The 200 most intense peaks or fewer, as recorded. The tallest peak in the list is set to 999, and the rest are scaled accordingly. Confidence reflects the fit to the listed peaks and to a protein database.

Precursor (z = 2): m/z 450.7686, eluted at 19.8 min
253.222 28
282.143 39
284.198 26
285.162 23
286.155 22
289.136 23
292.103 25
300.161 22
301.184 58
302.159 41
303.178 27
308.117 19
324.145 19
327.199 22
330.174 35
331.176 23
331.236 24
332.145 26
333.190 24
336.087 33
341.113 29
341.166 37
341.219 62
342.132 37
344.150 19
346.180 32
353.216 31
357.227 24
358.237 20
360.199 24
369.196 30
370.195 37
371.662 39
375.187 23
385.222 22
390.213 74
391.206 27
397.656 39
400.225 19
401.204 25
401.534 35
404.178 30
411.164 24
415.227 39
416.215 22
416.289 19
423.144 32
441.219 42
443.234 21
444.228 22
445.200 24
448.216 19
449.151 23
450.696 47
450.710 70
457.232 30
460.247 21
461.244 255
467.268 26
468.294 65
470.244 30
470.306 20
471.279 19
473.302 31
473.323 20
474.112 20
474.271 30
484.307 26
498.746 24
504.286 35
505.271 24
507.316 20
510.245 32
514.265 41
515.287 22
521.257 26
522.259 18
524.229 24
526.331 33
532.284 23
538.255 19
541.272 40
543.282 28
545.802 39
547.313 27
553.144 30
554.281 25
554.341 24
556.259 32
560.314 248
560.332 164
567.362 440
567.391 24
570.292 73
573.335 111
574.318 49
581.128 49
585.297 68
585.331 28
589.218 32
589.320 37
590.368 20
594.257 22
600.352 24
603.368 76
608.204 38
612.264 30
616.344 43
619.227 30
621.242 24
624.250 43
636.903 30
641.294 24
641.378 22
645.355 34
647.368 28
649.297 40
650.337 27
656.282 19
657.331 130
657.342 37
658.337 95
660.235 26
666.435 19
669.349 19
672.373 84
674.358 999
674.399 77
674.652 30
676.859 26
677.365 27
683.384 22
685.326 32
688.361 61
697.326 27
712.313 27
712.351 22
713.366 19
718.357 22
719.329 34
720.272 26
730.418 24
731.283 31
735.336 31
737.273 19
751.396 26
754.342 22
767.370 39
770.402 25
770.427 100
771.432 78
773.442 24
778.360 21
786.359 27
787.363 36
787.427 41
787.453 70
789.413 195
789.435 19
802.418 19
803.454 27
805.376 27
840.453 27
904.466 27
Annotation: 674.358 y7, 461.244 y5, 560.314 y6, 657.331 y7-NH3, 770.427 y8-NH3, 658.337 y7-NH3 isotope, 771.432 y8-NH3 isotope, 390.213 y4, 787.453 y8, 341.219 b3, 543.282 y6-NH3, 303.178 y3, 286.155 y3-NH3, 385.222 y8-H2O++, 444.228 y5-NH3, 443.234 y5-H2O
Candidates, best first:
#1 ILNVASAGR | 0.99
Modifications: none
Molecular formula: C38H69N13O12
Cleavages seen: 6 of 8
From protein: DNA topoisomerase 4 subunit B (parE, Q577Z0)
Organism: Brucella abortus
Neutral mass: 899.523 Da
Order not shown by the fragments: A7-R9

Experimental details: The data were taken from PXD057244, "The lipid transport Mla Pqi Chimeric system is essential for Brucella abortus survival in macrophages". Species: Brucella abortus. The sample: material: cell lysate; extract: Strep-tag affinity pull-down of MpcA (MagStrep XT beads). The enzyme used for digestion was trypsin. These spectra were measured on timsTOF Pro.